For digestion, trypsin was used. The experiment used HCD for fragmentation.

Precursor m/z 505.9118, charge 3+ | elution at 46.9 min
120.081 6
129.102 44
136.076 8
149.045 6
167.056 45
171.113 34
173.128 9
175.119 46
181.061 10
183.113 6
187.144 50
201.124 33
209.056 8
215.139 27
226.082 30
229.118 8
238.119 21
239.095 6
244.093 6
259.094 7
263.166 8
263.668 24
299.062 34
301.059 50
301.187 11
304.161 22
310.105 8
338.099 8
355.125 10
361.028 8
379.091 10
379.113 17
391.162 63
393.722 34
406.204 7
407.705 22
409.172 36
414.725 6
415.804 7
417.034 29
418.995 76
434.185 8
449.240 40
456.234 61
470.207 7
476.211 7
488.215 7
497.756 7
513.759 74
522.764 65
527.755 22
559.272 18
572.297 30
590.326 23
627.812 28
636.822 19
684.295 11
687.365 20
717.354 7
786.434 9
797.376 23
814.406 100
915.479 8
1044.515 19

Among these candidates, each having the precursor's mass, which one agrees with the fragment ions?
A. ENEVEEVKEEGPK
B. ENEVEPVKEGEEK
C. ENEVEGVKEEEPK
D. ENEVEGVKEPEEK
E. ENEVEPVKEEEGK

(A)

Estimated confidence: 0.99
Interpreted peaks:
513.759,y9-H2O++
522.764,y9++
129.102,y1-H2O+
449.240,y8-H2O++
393.722,y7++
226.082,b2-H2O+
572.297,y10++
627.812,y11-H2O++
687.365,y6+
636.822,y11++
1044.515,y9+
559.272,y5+
301.187,y3+
355.125,b3-H2O+
786.434,y7+
915.479,y8+
244.093,b2+